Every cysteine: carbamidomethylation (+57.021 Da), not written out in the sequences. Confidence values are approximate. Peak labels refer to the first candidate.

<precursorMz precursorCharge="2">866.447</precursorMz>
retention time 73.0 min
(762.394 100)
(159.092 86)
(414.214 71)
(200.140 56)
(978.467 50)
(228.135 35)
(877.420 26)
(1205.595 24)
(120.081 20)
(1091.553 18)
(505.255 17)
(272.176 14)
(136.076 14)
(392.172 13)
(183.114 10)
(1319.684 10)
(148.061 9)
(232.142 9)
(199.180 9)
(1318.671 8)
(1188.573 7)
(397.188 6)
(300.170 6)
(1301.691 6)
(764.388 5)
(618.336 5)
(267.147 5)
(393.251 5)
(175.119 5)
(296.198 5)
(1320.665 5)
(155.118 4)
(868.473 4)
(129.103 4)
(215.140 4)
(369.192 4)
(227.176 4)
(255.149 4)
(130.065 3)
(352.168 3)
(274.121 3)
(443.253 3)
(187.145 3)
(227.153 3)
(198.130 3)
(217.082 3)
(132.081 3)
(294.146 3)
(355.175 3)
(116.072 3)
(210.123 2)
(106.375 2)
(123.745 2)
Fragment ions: {"175.12": "y1", "232.14": "y2", "392.17": "y3", "505.26": "y4", "618.34": "y5", "762.39": "y7", "877.42": "y8", "978.47": "y9", "1091.55": "y10", "1205.60": "y11", "1318.67": "y12", "228.14": "b2", "414.21": "b3", "1188.57": "y11-NH3", "210.12": "b2-H2O", "397.19": "b3-NH3", "200.14": "a2", "187.15": "int LT-CO", "199.18": "int IL-CO", "215.14": "int LT", "217.08": "int TD", "227.18": "int IL", "272.18": "int LW-CO", "274.12": "int LC", "300.17": "int LW", "159.09": "Imm-W", "1319.68": "y12 isotope"}
Candidate peptides:
1. NLWLNLTDGSILCGR 0.99
Modifications: only the fixed ones | Intensity explained: 81% | Taxon: Mus musculus | Observed mass: 1730.879 Da

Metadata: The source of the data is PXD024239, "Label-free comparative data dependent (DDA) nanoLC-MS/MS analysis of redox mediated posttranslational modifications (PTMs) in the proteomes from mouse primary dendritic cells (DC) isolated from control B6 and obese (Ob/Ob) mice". Source species: Mus musculus. The study asks whether obesity and type 2 diabetes-like metabolic conditions increase glycation, glycoxidation and carbonylation of proteins in antigen presenting cells. Dendritic cells were isolated from leptin-deficient Ob/Ob mice and age-matched C57BL/6 controls in biological triplicates, and label-free bottom-up proteomics mapped redox-mediated post-translational modifications. Proteins were digested with trypsin. Instrument: Q Exactive HF.